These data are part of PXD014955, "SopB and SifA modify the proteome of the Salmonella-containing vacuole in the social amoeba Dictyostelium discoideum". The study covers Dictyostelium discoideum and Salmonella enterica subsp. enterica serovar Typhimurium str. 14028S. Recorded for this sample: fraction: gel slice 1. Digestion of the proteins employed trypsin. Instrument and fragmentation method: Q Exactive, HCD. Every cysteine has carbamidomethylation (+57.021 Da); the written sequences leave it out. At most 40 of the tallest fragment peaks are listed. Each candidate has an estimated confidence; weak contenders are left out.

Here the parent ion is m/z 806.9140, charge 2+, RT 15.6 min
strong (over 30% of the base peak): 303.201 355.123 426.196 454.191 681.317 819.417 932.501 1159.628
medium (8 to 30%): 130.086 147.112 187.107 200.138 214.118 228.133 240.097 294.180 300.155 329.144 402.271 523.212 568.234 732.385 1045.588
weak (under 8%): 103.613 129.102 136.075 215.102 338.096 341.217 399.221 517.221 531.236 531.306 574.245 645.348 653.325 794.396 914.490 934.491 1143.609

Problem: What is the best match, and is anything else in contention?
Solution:
  [-17.0265]-QQDVNIISSNEVGVK	very high

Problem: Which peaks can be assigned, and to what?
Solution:
m/z 147.112: y1 +K
m/z 303.201: y3 +GV
m/z 402.271: y4 +V
m/z 531.306: y5 +E
m/z 645.348: y6 +N
m/z 732.385: y7 +S
m/z 819.417: y8 +S
m/z 932.501: y9 +I
m/z 1045.588: y10 +I
m/z 1159.628: y11 +N
m/z 240.097: b2 +[-17.0265]-QQ
m/z 355.123: b3 +D
m/z 454.191: b4 +V
m/z 568.234: b5 +N
m/z 681.317: b6 +I
m/z 794.396: b7 +I
m/z 129.102: y1-H2O
m/z 130.086: y1-NH3
m/z 914.490: y9-H2O
m/z 338.096: b3-NH3
m/z 426.196: a4
m/z 653.325: a6
m/z 187.107: internal DV-CO
m/z 200.138: internal NI-CO
m/z 214.118: internal VN
m/z 215.102: internal DV
m/z 228.133: internal NI
m/z 329.144: internal DVN
m/z 341.217: internal NII

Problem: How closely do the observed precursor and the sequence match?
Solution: Calculation gives m/z 806.9125, hence an error of +1.9 ppm.

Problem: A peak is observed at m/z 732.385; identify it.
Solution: The signal at m/z 732.385 corresponds to y7, namely the last 7 residues (SNEVGVK), charge 1+.

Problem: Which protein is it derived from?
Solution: Dolichyl-diphosphooligosaccharide--protein glycosyltransferase subunit STT3 (stt3, Q54NM9, Dictyostelium discoideum), residues 17 to 31.

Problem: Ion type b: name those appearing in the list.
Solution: b2, b3, b4, b5, b6 and b7.